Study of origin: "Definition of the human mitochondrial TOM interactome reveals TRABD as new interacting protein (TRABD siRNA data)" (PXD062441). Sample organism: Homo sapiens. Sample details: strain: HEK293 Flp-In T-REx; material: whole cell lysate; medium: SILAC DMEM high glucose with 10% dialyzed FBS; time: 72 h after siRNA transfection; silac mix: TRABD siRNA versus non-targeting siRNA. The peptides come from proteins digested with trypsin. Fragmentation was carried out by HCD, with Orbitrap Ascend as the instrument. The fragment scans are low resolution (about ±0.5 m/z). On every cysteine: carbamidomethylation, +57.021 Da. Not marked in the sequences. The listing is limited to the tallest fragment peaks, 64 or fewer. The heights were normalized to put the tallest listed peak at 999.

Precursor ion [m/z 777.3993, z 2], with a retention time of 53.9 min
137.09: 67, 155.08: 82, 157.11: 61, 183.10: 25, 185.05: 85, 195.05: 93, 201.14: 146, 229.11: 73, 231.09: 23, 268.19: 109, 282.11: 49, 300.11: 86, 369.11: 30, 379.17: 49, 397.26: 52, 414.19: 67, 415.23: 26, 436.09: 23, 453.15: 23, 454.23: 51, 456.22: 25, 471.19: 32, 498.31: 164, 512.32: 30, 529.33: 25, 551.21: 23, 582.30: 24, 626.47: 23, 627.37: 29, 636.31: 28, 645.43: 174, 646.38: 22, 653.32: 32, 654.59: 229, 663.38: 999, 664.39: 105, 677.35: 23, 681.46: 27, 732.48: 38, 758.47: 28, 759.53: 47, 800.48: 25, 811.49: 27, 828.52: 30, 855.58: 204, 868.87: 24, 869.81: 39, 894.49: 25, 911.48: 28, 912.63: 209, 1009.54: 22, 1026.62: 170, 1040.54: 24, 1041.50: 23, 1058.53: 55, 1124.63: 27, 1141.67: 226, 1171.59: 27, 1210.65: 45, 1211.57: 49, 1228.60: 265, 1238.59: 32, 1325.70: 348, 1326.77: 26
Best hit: VEPSDNGPLFTELK(+8)
Estimated confidence: high, 99%
Next best: none
Calculated mass: 1552.7864 Da
Error: -1.5 ppm
Bonds covered: 12 of 13
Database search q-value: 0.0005
Source protein: Serine/threonine-protein kinase VRK1 (VRK1, Q99986)
Residues the ladder does not order: V1-E2
Annotation: y1-H2O = 137.09, y1 = 155.08, a2 = 201.14, b2 = 229.11, y2 = 268.19, y3-H2O = 379.17, y3 = 397.26, y4 = 498.31, y5-H2O = 627.37, y5 = 645.43, y5 iso1 = 646.38, y12-H2O 2+ = 654.59, y12 2+ = 663.38, y6 = 758.47, y7 = 855.58, y8-H2O = 894.49, y8 = 912.63, y9-NH3 = 1009.54, y9 = 1026.62, y10-NH3 = 1124.63, y10 = 1141.67, y11-H2O = 1210.65, y11-NH3 = 1211.57, y11 = 1228.60, y12 = 1325.70, y12 iso1 = 1326.77